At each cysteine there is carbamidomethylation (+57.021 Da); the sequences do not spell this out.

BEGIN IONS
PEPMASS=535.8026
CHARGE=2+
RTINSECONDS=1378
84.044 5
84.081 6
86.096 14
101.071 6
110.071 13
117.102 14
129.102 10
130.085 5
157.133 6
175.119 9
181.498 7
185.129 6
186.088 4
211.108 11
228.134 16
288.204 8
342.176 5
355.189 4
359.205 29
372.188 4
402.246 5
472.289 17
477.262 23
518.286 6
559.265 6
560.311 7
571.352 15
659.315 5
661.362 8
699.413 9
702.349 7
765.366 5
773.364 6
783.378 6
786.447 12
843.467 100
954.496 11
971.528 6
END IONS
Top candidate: VQGSQVLPSR
Confidence: 99%
Mass error: +2.5 ppm
Matched intensity: 68%
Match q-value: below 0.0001
From protein: Transmembrane protein (TGME49_272390, S8G9X7)
Protein positions: 198-207
Residues the ladder does not order: P8-S9
Peak assignments: y1 at 175.12, y3 at 359.21, y4 at 472.29, y5 at 571.35, y6 at 699.41, y7 at 786.45, y8 at 843.47, y9 at 971.53, b2 at 228.13, b4 at 372.19, y3-NH3 at 342.18, y9-NH3 at 954.50, y9-H2O(2+) at 477.26, b2-NH3 at 211.11, int QG at 186.09, imm Q-NH3 at 84.04, imm L/I at 86.10, imm Q at 101.07
Probably mixed in: M(+15.99)RPGTVDATTGTGLGR (3+), giving y4 at 402.25, b5 at 559.27, y7 at 661.36, b7 at 773.36

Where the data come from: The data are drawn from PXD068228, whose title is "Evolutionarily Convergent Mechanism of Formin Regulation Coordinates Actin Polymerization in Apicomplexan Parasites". Material from Toxoplasma gondii ME49 was analysed. The sample: strain: ME49; extract: in-gel tryptic digest. Enzymatic digestion was performed using trypsin. What were the spectra measured on? Orbitrap Eclipse.